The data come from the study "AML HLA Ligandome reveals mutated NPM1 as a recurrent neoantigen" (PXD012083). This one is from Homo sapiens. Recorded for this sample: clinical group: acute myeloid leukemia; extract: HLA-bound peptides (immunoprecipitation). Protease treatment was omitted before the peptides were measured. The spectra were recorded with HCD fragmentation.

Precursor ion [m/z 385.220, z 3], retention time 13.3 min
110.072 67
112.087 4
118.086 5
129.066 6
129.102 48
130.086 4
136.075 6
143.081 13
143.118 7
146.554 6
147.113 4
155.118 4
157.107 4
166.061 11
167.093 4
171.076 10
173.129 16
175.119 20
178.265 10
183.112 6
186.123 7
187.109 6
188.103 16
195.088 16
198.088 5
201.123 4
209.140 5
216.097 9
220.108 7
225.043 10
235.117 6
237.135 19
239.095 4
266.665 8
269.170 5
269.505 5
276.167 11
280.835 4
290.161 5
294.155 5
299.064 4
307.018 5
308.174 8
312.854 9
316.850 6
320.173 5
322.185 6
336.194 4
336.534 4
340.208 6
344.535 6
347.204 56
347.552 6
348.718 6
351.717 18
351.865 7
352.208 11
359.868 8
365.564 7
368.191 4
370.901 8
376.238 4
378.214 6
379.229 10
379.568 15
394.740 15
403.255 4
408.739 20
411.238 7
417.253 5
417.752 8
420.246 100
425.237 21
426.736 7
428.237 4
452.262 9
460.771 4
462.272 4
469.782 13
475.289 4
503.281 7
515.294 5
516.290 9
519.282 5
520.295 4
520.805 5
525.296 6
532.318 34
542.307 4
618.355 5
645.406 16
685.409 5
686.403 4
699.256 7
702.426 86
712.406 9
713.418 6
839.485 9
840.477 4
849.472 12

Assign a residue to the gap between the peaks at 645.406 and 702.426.
A gap of 57.020 fits glycine (G), residue mass 57.021.

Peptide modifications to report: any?
No, nothing to report.

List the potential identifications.
NTVHGLGKATR (prob. 0.99)

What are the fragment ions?
y(8)++ at 420.25 | y(7) at 702.43 | imm. H at 110.07 | y(3) at 347.20 | y(5) at 532.32 | y(1) at 175.12 | internal-VH at 237.14 | y(7)++ at 351.72 | internal-HG at 195.09 | a(2) at 188.10 | y(6) at 645.41 | internal-TV-CO at 173.13 | y(9)++ at 469.78 | y(2) at 276.17 | y(8) at 839.49 | b(2) at 216.10 | y(5)++ at 266.67 | internal-HGL at 308.17 | internal-GK at 186.12 | y(8)-H2O++ at 411.24 | internal-TV-H2O at 183.11 | y(5)-NH3 at 515.29 | internal-VH-CO at 209.14 | b(2)-H2O at 198.09 | y(7)-NH3 at 685.41 | internal-VHG at 294.16 | internal-TV at 201.12 | y(9)-H2O++ at 460.77 | internal-HG-CO at 167.09 | y(1)-H2O at 157.11 | imm. R-NH3 at 112.09

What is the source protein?
tRNA (guanine(10)-N(2))-methyltransferase TRMT11 (TRMT11, Q7Z4G4), residues 248 to 258.

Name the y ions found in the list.
y1, y2, y3, y5, y6, y7, y8 and y9.

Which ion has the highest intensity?
Ion y(8)++ is the peak at m/z 420.246: the last 8 residues (HGLGKATR), charge 2+.

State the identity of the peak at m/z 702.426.
m/z 702.426 represents y(7), namely the last 7 residues (GLGKATR), charge 1+.